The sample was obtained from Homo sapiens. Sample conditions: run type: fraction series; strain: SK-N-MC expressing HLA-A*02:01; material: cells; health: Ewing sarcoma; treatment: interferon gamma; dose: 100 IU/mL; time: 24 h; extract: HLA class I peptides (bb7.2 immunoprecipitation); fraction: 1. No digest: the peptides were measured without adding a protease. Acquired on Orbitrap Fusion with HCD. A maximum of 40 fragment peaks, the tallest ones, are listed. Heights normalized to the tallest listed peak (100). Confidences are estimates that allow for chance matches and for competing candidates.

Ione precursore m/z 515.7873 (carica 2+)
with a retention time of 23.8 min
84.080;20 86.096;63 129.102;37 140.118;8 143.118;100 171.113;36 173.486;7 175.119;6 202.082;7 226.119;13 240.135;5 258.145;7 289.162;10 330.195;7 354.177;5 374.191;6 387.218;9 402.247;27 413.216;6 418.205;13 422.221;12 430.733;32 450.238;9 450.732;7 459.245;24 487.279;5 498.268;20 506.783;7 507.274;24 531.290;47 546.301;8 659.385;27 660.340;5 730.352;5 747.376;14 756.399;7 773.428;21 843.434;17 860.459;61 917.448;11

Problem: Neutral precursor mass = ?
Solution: 1029.560 Da, calculated as (m/z − 1.00728) × 2.

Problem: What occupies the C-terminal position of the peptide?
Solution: The residue is leucine or isoleucine (L/I).

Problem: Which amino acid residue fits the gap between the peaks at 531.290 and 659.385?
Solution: The separation is 128.095, consistent with lysine (K) at residue mass 128.095.

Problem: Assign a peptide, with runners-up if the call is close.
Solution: GLSNKENRL [confident]

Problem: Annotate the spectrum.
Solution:
- 84.080: immonium K-NH3
- 86.096: immonium L/I
- 143.118: a2
- 171.113: b2
- 202.082: int SN
- 240.135: b3-H2O
- 258.145: b3
- 330.195: y5++
- 354.177: b4-H2O
- 387.218: y6++
- 402.247: y3
- 422.221: y7-NH3++
- 430.733: y7++
- 450.238: b8++
- 487.279: y8++
- 506.783: precursor-H2O++
- 507.274: precursor-NH3++
- 531.290: y4
- 659.385: y5
- 756.399: y6-NH3
- 773.428: y6
- 843.434: y7-NH3
- 860.459: y7

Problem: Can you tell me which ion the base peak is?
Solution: The m/z 143.118 peak is a2, meaning the first 2 residues (GL), charge 1+, minus CO.